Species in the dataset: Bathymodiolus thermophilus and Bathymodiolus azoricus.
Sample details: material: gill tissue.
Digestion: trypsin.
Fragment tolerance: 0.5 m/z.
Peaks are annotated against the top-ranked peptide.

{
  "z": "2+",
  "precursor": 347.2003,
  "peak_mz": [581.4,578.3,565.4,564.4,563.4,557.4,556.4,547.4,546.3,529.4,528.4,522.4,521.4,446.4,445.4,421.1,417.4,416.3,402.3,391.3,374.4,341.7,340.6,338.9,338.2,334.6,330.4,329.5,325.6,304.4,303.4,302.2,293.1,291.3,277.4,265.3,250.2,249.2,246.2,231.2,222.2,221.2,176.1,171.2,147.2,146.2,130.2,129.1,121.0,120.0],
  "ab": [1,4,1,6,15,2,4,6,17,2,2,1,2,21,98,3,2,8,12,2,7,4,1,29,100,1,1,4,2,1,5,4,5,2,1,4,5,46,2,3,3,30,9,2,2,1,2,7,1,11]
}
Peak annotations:
y3 +GVK	303.4
y4 +A	374.4
y5 +A	445.4
y6 +T	546.3
b2 +FT	249.2
b6	547.4
y1-H2O	129.1
b2-H2O	231.2
b3-H2O	302.2
a2	221.2
prec-H2O^2	338.2
y5 isotope	446.4
Top candidate: FTAAGVK
ID confidence: very strong
Other candidates: none
Mods: none; Calculated monoisotopic mass: 692.3857 Da; Matched intensity: 68%; Cleavages seen: 5 of 6; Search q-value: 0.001; Observed mass: 692.386 Da